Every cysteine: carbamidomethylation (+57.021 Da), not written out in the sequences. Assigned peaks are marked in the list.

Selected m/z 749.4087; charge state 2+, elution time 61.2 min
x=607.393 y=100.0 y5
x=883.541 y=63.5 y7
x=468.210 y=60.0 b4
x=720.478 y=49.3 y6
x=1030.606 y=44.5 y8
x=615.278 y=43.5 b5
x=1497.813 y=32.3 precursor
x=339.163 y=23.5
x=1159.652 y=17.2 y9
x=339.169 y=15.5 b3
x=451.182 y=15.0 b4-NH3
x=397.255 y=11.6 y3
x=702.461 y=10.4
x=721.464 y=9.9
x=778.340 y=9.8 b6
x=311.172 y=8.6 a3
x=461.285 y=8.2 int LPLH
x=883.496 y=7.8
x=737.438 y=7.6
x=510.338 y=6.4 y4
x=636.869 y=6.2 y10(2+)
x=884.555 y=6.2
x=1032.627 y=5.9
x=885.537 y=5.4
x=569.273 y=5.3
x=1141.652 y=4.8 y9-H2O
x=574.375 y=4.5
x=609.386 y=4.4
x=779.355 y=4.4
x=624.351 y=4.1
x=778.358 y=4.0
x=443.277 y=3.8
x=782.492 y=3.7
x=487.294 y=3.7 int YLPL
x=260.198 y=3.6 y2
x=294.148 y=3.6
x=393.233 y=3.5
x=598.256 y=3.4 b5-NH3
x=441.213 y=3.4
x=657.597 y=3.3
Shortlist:
#1 [-17.0265]-QNLEFYLPLHLK (high, 99%)
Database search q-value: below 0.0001
Precursor neutral mass: 1496.803 Da
Order not shown by the fragments: Q1-N2, L11-K12

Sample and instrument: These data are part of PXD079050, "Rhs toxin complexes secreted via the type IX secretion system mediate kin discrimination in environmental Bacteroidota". Sample from Chryseobacterium nematophagum. Peptides were produced with trypsin as the protease. Spectra were acquired on timsTOF HT.